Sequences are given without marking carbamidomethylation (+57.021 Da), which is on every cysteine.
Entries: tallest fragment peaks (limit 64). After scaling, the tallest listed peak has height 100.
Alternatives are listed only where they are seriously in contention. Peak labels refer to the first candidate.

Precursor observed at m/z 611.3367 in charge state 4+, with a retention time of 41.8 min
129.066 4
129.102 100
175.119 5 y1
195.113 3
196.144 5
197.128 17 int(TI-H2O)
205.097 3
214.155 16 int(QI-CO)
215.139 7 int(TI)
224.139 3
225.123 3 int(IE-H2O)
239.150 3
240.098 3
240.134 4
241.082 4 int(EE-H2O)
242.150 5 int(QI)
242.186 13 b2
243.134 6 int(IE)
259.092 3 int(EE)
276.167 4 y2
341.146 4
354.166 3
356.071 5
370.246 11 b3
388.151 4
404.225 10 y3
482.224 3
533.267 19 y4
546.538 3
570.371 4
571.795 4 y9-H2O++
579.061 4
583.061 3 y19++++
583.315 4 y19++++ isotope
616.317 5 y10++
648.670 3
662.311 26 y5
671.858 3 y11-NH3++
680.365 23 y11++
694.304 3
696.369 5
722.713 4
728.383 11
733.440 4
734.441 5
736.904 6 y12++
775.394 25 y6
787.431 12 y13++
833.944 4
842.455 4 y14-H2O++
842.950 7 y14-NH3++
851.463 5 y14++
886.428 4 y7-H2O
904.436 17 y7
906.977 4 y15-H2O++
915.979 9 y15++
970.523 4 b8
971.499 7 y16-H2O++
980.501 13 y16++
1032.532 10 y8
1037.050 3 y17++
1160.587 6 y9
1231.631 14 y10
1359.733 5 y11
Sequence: LKQIEEQTIKAQKELEEQTR
Match confidence: secure
Runners-up: n/a
Modified residues: none
Elemental formula: C104H180N30O37
Calculated monoisotopic mass: 2441.3126 Da
Explained intensity: 63%
Cleavages seen: 19 of 19
Protein: Radixin (RDX, P35241)
Position in protein: 351-370
Neutral mass: 2441.318 Da

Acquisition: Sample from Homo sapiens. Protein cleavage by trypsin. Fragmentation | HCD.